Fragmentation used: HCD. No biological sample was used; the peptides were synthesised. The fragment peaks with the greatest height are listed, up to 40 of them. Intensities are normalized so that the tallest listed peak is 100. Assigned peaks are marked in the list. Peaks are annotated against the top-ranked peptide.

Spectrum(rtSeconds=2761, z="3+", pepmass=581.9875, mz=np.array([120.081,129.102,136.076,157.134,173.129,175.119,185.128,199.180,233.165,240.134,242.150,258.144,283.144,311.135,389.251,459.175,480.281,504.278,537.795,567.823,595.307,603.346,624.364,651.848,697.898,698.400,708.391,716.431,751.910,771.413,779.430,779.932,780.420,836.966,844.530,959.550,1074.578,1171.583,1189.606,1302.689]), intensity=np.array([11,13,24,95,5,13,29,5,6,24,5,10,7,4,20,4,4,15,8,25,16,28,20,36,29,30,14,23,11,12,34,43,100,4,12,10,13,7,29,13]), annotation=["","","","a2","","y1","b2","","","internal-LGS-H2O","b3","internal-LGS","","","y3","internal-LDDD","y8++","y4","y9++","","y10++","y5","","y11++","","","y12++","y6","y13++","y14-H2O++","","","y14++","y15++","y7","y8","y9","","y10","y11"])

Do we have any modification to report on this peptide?
No, none to report.

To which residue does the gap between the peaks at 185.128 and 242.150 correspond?
gap=57.022; residue=glycine (G); residue mass=57.021

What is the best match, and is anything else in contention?
ALGSILDDDKIVDTLR (confidence 99%)

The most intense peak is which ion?
That peak, m/z 780.420, is y14++: the last 14 residues (GSILDDDKIVDTLR), charge 2+.

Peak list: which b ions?
b2 and b3.